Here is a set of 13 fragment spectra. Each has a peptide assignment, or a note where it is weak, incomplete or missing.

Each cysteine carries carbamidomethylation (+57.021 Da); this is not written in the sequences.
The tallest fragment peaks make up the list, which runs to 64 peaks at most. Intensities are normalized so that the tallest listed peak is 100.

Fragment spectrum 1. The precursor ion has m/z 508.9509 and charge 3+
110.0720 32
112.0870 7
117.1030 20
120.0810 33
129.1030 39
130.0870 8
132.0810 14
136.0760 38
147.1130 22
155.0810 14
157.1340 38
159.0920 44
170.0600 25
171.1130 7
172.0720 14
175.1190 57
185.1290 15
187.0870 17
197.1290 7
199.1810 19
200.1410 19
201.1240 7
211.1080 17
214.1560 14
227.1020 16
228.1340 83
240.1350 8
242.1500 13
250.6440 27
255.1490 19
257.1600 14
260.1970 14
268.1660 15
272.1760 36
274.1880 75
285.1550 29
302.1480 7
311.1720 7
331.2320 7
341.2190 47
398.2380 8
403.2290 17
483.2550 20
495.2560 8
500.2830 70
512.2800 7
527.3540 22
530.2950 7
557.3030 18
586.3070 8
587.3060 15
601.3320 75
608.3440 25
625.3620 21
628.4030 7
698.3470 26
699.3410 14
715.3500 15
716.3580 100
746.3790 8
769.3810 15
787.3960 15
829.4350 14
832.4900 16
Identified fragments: 112.0870 is R-17 immonium; 157.1340 is internal LA-28; 171.1130 is internal IG; 172.0720 is internal GN; 175.1190 is y1; 185.1290 is internal LA; 200.1410 is a2; 211.1080 is b2-17; 214.1560 is internal QI-28; 227.1020 is internal PE; 228.1340 is b2; 242.1500 is internal QI; 250.6440 is y4^2; 257.1600 is y2-17; 274.1880 is y2; 285.1550 is internal IGN; 341.2190 is b3; 398.2380 is internal IIGN; 403.2290 is y3; 483.2550 is y4-17; 500.2830 is y4; 601.3320 is y5; 608.3440 is b6-17; 625.3620 is b6; 698.3470 is y6-18; 716.3580 is y6; 769.3810 is y7-18; 787.3960 is y7
Peptide matches:
- VQIIGNLADTPEVR [0.99]
Formula: C66H113N19O22 | Precursor error: +0.1 ppm | Explained intensity: 59% | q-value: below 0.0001 | Stretches of unproven order: V1-Q2, I4-N6

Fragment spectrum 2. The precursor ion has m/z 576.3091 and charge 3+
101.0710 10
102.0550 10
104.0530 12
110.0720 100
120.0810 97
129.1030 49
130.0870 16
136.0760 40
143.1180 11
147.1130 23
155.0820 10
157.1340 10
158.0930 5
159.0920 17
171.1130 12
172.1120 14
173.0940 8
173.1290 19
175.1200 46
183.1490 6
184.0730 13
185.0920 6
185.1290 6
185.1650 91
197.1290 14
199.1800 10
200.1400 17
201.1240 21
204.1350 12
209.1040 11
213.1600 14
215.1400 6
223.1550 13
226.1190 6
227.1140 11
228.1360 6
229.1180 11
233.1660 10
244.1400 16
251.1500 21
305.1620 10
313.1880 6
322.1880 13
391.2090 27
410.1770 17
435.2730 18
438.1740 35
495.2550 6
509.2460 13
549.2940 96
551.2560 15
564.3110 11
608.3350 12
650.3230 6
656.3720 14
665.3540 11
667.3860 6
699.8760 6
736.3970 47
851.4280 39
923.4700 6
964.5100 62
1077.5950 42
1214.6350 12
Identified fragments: 102.0550 is E immonium; 110.0720 is H immonium; 120.0810 is F immonium; 155.0820 is internal AT-18; 158.0930 is y1-17; 173.0940 is internal AT; 175.1200 is y1; 185.1650 is a2; 201.1240 is internal LD-28; 209.1040 is internal AH; 213.1600 is b2; 223.1550 is internal HL-28; 229.1180 is internal LD; 251.1500 is internal HL; 305.1620 is y2-17; 322.1880 is y2; 435.2730 is y3; 438.1740 is internal DNAH; 495.2550 is b5-18; 564.3110 is y4; 650.3230 is b6; 665.3540 is y5; 736.3970 is y6; 851.4280 is y7; 964.5100 is y8; 1077.5950 is y9; 1214.6350 is y10
Peptide matches:
- IVDNAHLLDATEIFR [0.99]
Formula: C77H123N21O24 | Precursor error: +0.3 ppm | Explained intensity: 57% | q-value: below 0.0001 | Stretches of unproven order: I1-V2, D3-A5

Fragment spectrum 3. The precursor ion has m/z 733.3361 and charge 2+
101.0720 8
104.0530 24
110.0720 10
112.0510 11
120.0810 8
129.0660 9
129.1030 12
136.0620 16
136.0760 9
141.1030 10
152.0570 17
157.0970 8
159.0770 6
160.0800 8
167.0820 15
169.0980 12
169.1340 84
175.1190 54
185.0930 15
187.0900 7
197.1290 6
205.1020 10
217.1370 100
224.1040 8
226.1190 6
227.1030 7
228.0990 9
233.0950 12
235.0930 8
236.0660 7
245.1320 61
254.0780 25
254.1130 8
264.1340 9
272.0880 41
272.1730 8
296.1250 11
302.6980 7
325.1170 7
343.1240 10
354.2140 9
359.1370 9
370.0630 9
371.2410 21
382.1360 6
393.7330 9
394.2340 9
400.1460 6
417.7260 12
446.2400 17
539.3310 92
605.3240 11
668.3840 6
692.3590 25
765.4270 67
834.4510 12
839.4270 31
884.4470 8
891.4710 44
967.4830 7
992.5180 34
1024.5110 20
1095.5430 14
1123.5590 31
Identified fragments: 104.0530 is M immonium; 141.1030 is internal PA-28; 159.0770 is internal TG; 169.0980 is internal PA; 169.1340 is internal PV-28; 175.1190 is y1; 197.1290 is internal PV; 205.1020 is internal MT-28; 217.1370 is a2; 227.1030 is internal PE; 233.0950 is internal MT; 245.1320 is b2; 354.2140 is y3-17; 371.2410 is y3; 417.7260 is y8-98^2; 446.2400 is y9-98^2; 539.3310 is y5; 765.4270 is y7; 834.4510 is y8-98; 891.4710 is y9-98; 992.5180 is y10-98; 1123.5590 is y11-98
Peptide matches:
- IMMTGS[+79.9663]PEPAPVR [0.99]
Formula: C59H101N16O21PS2 | Precursor error: +4.8 ppm | Explained intensity: 60% | Stretches of unproven order: I1-M2, M3-S6, P7-E8, P9-A10, P11-V12

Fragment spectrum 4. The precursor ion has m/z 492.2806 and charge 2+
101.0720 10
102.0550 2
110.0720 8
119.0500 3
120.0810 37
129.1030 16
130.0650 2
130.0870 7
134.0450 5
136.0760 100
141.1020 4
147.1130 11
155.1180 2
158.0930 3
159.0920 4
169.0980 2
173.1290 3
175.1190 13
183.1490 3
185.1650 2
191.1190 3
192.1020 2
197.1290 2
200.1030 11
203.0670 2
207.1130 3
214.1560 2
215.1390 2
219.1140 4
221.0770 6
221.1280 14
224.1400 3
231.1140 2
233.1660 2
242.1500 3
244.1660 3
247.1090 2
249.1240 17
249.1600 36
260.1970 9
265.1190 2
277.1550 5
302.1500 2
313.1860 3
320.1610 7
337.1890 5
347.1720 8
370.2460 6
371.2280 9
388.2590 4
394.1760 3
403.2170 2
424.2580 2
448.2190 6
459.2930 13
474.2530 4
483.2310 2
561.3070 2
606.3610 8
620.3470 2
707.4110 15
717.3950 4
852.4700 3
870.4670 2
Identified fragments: 101.0720 is Q immonium; 120.0810 is F immonium; 129.1030 is y1-18; 130.0870 is y1-17; 136.0760 is Y immonium; 147.1130 is y1; 191.1190 is internal FA-28; 200.1030 is internal AQ; 214.1560 is internal QL-28; 219.1140 is internal FA; 221.1280 is internal TF-28; 231.1140 is internal TF-18; 242.1500 is internal QL; 247.1090 is internal YT-18; 249.1240 is internal TF; 249.1600 is a2; 260.1970 is y2; 265.1190 is internal YT; 277.1550 is b2; 302.1500 is internal TFA-18; 313.1860 is internal AQL; 320.1610 is internal TFA; 347.1720 is internal FAQ; 370.2460 is y3-18; 371.2280 is y3-17; 388.2590 is y3; 448.2190 is internal TFAQ; 459.2930 is y4; 606.3610 is y5; 707.4110 is y6; 852.4700 is y7-18; 870.4670 is y7
Peptide matches:
- LYTFAQLK [0.99]
Formula: C48H74N10O12 | Precursor error: -2.2 ppm | Explained intensity: 79% | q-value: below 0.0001 | Stretches of unproven order: none

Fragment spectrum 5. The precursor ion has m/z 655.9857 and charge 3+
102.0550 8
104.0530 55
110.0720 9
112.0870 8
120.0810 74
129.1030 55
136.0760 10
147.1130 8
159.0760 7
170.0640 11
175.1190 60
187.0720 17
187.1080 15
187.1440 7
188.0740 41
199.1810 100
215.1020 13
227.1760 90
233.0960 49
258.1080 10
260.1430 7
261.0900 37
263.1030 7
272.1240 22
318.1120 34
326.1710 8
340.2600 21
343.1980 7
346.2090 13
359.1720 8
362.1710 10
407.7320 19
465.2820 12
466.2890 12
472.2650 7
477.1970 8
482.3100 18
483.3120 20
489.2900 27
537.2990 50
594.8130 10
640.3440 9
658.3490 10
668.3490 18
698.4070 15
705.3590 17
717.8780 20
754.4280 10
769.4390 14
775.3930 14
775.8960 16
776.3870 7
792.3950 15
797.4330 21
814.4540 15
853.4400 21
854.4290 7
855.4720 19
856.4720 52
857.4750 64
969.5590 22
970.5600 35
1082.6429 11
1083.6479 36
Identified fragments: 102.0550 is E immonium; 104.0530 is M immonium; 112.0870 is R-17 immonium; 120.0810 is F immonium; 175.1190 is y1; 233.0960 is a2; 261.0900 is b2; 272.1240 is internal GVD; 318.1120 is b3; 326.1710 is internal PLD; 362.1710 is internal DVF; 407.7320 is y7^2; 472.2650 is y4-17; 477.1970 is internal DVFD; 489.2900 is y4; 537.2990 is y9^2; 594.8130 is y10^2; 640.3440 is internal PLDASR; 668.3490 is y11^2; 717.8780 is y12^2; 775.3930 is y13^2; 775.8960 is y13^2+i; 797.4330 is y7-17; 814.4540 is y7; 853.4400 is y15^2
Peptide matches:
- MEGVDVFDMKPLDASRR [0.99]
Formula: C83H136N24O27S2 | Precursor error: -4.9 ppm | Explained intensity: 42% | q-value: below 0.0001 | Stretches of unproven order: M1-E2, M9-K10, P11-D13, A14-R16

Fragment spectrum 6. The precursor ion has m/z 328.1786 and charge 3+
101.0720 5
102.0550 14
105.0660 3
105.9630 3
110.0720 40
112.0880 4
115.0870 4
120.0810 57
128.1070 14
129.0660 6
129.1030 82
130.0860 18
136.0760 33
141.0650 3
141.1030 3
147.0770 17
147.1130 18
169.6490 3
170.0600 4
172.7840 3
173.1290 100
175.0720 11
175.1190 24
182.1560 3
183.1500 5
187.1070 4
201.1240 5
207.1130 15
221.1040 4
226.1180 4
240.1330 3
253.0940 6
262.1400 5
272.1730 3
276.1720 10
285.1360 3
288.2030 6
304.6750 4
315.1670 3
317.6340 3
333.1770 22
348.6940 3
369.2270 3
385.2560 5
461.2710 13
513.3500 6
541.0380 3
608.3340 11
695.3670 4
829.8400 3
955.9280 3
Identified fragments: 120.0810 is F immonium; 129.1030 is y1-18; 130.0860 is y1-17; 147.0770 is internal SS-28; 147.1130 is y1; 173.1290 is a2; 175.0720 is internal SS; 201.1240 is b2; 262.1400 is y2; 276.1720 is internal FK; 304.6750 is y5^2; 315.1670 is y3-18; 333.1770 is y3; 461.2710 is y4; 608.3340 is y5; 695.3670 is y6
Peptide matches:
- SISSFKADK [0.99]
Formula: C43H71N11O15 | Precursor error: +0.9 ppm | Explained intensity: 60% | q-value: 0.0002 | Stretches of unproven order: S1-I2

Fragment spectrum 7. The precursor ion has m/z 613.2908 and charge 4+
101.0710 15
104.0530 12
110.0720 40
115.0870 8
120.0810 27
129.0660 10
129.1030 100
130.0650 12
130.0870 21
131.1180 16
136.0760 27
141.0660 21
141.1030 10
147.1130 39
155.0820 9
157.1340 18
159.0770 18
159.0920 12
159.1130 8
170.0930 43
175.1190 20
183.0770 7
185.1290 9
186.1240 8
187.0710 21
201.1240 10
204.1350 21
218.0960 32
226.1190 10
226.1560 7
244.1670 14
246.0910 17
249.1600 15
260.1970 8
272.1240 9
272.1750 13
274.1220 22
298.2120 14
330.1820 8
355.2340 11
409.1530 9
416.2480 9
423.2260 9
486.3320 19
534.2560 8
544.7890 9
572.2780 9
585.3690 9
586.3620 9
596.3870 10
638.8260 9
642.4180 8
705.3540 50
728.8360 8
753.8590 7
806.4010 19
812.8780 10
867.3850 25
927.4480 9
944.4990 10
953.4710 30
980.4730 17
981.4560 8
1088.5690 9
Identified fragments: 129.1030 is y1-18; 130.0870 is y1-17; 147.1130 is y1; 159.0770 is a2; 159.0920 is W immonium; 186.1240 is y2-18; 187.0710 is b2; 204.1350 is y2; 544.7890 is y11^2; 638.8260 is y13^2; 753.8590 is y15^2; 867.3850 is b18^2; 1088.5690 is y11
Peptide matches:
- ADADKWTGVDDSTGSGIGREEVGK [0.90]
Formula: C101H160N30O41 | Precursor error: -0.7 ppm | Explained intensity: 28% | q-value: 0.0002 | Stretches of unproven order: A1-D2, A3-V9, S12-T13, G14-G18, R19-V22

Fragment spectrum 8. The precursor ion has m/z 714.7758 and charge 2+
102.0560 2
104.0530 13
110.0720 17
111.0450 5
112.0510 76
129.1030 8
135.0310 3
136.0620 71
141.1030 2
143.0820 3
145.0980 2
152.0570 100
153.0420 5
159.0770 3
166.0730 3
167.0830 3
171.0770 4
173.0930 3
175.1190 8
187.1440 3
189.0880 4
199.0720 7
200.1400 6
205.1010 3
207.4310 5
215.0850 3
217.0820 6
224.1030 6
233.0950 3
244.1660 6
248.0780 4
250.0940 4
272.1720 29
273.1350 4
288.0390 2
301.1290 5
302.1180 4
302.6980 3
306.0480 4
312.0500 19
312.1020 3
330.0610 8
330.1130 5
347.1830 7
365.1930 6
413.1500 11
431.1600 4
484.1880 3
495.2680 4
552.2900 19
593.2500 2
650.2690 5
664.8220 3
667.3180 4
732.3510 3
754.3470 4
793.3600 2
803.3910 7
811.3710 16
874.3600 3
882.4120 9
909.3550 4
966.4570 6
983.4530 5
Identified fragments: 102.0560 is a1; 104.0530 is M immonium; 175.1190 is y1; 189.0880 is a2; 199.0720 is b2-18; 217.0820 is b2; 272.1720 is y2; 330.1130 is b3-18; 431.1600 is b4-18; 495.2680 is y5-98; 552.2900 is y6-98; 593.2500 is y5; 650.2690 is y6; 667.3180 is y7-98; 754.3470 is y8-98; 811.3710 is y9-98; 882.4120 is y10-98; 909.3550 is y9; 983.4530 is y11-98
Peptide matches:
- ESMTAGSDGPGS[+79.9663]PR [0.99]
Formula: C52H86N17O26PS | Precursor error: -1.2 ppm | Explained intensity: 25% | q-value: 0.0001 | Stretches of unproven order: E1-S2, M3-A5, G6-D8, P10-S12

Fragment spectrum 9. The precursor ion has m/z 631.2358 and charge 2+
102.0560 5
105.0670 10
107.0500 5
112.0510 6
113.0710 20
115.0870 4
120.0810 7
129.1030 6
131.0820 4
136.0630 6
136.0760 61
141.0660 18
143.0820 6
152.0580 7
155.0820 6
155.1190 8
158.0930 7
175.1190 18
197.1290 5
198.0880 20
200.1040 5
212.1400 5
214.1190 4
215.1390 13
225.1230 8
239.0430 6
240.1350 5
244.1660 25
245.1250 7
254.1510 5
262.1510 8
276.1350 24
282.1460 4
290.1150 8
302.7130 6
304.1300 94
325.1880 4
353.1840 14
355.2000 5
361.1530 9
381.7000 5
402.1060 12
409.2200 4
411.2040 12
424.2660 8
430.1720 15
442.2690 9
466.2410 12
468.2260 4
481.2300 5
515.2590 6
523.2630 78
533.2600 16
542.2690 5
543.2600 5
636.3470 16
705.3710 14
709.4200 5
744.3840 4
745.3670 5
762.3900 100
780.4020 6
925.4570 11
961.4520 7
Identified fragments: 120.0810 is F immonium; 136.0760 is Y immonium; 141.0660 is b2-98; 158.0930 is y1-17; 175.1190 is y1; 239.0430 is b2; 245.1250 is y2-17; 262.1510 is y2; 304.1300 is b3-98; 353.1840 is y7-98^2; 361.1530 is b4-98; 381.7000 is y8-98^2; 402.1060 is b3; 409.2200 is y3; 466.2410 is y4; 523.2630 is y5; 636.3470 is y6; 705.3710 is y7-98; 762.3900 is y8-98; 925.4570 is y9-98
Peptide matches:
- S[+79.9663]AYGS[+79.9663]IGGFSR [0.99]
Formula: C48H74N14O22P2 | Precursor error: -0.5 ppm | Explained intensity: 59% | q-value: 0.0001 | Stretches of unproven order: S1-A2, G4-S5

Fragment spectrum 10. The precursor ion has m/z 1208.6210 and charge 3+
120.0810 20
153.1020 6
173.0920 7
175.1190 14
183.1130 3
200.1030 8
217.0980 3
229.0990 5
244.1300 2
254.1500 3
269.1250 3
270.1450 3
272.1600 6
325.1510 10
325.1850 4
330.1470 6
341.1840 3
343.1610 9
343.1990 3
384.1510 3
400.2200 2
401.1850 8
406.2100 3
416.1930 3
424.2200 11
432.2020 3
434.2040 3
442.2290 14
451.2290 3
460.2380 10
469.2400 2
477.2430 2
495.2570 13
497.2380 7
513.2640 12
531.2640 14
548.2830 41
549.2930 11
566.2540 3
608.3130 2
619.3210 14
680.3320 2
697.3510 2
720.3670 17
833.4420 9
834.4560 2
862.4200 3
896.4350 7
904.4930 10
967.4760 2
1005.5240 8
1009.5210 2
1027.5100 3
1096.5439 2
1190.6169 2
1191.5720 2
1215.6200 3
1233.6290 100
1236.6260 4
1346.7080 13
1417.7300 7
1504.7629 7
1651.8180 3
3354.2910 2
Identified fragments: 120.0810 is F immonium; 173.0920 is b2; 175.1190 is y1; 200.1030 is internal AQ; 229.0990 is internal PM; 254.1500 is internal TVA-18; 270.1450 is internal TAP; 272.1600 is internal TVA; 330.1470 is internal PMT; 343.1610 is b4-18; 343.1990 is internal ISAA; 384.1510 is internal PDGN; 400.2200 is internal SIAQ; 401.1850 is internal PMTA; 434.2040 is y3-17; 442.2290 is b5-18; 451.2290 is y3; 460.2380 is b5; 497.2380 is internal PDGNL; 513.2640 is b6-18; 531.2640 is y4-17; 548.2830 is y4; 608.3130 is y11-18^2; 619.3210 is y5; 720.3670 is y6; 833.4420 is y7; 904.4930 is y8; 1005.5240 is y9; 1027.5100 is b11; 1096.5439 is b12-18; 1190.6169 is y23-17^2; 1215.6200 is y11-18; 1233.6290 is y11; 1346.7080 is y12; 1417.7300 is y13; 1504.7629 is y14
Peptide matches:
- ATSTVAPDGNLSIAQISAAGFFSAIPMTAITAPFER [0.90]
Formula: C162H255N41O51S | Precursor error: +1.9 ppm | Explained intensity: 77% | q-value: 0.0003 | Stretches of unproven order: A1-T2, S3-V5, A6-L11, S12-F22, P26-M27, F34-E35

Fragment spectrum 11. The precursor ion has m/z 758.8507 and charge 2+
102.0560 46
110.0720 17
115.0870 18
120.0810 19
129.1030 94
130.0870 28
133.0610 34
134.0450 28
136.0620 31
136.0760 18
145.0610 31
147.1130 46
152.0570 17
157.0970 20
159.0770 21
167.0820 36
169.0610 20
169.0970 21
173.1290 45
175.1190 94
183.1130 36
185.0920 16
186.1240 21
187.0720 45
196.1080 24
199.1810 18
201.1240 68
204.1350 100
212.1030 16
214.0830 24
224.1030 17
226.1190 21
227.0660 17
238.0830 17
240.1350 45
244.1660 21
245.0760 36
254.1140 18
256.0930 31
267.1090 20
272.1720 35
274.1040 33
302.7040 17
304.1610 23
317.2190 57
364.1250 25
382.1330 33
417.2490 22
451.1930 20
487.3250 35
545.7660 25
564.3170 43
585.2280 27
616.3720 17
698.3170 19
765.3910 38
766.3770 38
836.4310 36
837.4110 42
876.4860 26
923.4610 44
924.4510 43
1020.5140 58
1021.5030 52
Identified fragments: 102.0560 is E immonium; 129.1030 is y1-18; 130.0870 is y1-17; 136.0760 is Y immonium; 147.1130 is y1; 173.1290 is a2; 183.1130 is b2-18; 186.1240 is y2-18; 201.1240 is b2; 204.1350 is y2; 240.1350 is b3-18; 256.0930 is internal SGE-18; 274.1040 is internal SGE; 317.2190 is y3; 487.3250 is y5; 616.3720 is y6; 876.4860 is y8
Peptide matches:
- LSGESS[+79.9663]PYEGIIGK [0.60]
- LSGES[+79.9663]SPYEGIIGK [0.35]
Too few site-determining ions to place the modification firmly.

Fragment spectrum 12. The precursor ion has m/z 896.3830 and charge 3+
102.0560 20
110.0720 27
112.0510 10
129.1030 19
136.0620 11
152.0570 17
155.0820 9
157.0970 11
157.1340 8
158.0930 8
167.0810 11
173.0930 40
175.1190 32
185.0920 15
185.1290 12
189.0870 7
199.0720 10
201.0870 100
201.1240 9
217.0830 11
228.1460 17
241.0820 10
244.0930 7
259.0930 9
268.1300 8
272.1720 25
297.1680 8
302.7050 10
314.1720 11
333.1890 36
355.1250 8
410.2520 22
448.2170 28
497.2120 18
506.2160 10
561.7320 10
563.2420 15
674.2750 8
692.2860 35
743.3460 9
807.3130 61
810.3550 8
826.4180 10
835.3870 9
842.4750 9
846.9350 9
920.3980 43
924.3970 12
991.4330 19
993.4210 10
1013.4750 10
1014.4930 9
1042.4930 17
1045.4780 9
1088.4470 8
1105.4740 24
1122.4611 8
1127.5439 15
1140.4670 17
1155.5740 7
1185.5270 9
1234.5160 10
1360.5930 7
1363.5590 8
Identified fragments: 102.0560 is E immonium; 157.1340 is internal LA-28; 158.0930 is y1-17; 173.0930 is internal AE-28; 175.1190 is y1; 185.1290 is internal LA; 189.0870 is internal ST; 199.0720 is internal SE-18; 201.0870 is internal AE; 201.1240 is internal LS; 217.0830 is internal SE; 228.1460 is b2; 241.0820 is internal EE-18; 244.0930 is internal EN; 259.0930 is internal EE; 297.1680 is b3-98; 314.1720 is internal ELA; 333.1890 is y3; 410.2520 is b4-98; 448.2170 is y4; 497.2120 is b9-18^2; 506.2160 is b9^2; 561.7320 is b10-18^2; 563.2420 is y5; 674.2750 is y6-18; 692.2860 is y6; 807.3130 is y7; 810.3550 is b7; 826.4180 is b8-98; 835.3870 is b16-98^2; 920.3980 is y8; 924.3970 is b8; 991.4330 is y9; 993.4210 is b9-18; 1042.4930 is b10-98; 1088.4470 is y10-17; 1105.4740 is y10; 1122.4611 is b10-18; 1140.4670 is b10; 1155.5740 is b11-98; 1234.5160 is y11; 1363.5590 is y12
Peptide matches:
- RAS[+79.9663]LSTNNSELAEENAIDEDDSAR [0.90]
- RASLS[+79.9663]TNNSELAEENAIDEDDSAR [0.05]
Too few site-determining ions to place the modification firmly.
Formula: C102H168N33O50P | Precursor error: -3.1 ppm | Explained intensity: 74% | Stretches of unproven order: R1-A2, S3-N7, L11-A12, S22-A23

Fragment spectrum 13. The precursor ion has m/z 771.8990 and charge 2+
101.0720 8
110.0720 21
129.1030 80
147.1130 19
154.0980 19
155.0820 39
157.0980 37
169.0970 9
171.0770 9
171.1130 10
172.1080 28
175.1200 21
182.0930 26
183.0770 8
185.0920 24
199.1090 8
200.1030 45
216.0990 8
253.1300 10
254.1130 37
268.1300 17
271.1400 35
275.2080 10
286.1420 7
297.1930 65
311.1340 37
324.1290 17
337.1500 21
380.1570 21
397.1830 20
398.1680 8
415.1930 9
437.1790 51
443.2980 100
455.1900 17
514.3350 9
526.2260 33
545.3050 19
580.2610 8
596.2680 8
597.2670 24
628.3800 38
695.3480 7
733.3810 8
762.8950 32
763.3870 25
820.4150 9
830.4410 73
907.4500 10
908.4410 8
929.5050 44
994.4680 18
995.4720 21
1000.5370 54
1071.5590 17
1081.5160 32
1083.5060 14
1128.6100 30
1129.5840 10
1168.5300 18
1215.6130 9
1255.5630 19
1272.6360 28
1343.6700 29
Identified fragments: 101.0720 is a1; 129.1030 is y1-18; 147.1130 is y1; 169.0970 is internal AP; 171.1130 is internal AV; 172.1080 is a2; 182.0930 is b2-18; 183.0770 is b2-17; 200.1030 is b2; 216.0990 is internal AGS; 253.1300 is b3-18; 254.1130 is b3-17; 271.1400 is b3; 275.2080 is y2; 297.1930 is internal PAK; 311.1340 is b4-17; 397.1830 is b5-18; 398.1680 is b5-17; 415.1930 is b5; 443.2980 is y4; 455.1900 is b6-17; 514.3350 is y5; 526.2260 is b7-17; 597.2670 is b8-17; 628.3800 is y6; 695.3480 is b9-18; 762.8950 is precursor-18^2; 763.3870 is precursor-17^2; 830.4410 is y8; 929.5050 is y9; 1000.5370 is y10; 1128.6100 is y12; 1215.6130 is y13; 1272.6360 is y14; 1343.6700 is y15
Peptide matches:
- QAAGSGAAVSDNAPAKK [0.99]
Formula: C63H107N21O24 | Precursor error: +2.4 ppm | Explained intensity: 66% | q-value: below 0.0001 | Stretches of unproven order: Q1-A2, G6-A7, S10-D11, P14-A15

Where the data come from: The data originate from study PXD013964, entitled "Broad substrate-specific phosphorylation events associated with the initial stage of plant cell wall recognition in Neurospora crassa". organism=Neurospora crassa. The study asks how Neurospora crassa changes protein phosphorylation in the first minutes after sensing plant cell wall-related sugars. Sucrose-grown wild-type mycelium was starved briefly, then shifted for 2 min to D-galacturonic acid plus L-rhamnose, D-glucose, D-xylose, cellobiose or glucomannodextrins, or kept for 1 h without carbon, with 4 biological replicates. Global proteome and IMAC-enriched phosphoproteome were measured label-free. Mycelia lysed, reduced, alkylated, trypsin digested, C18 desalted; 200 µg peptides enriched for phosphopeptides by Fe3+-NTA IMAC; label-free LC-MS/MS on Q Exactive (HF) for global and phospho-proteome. enzyme=trypsin.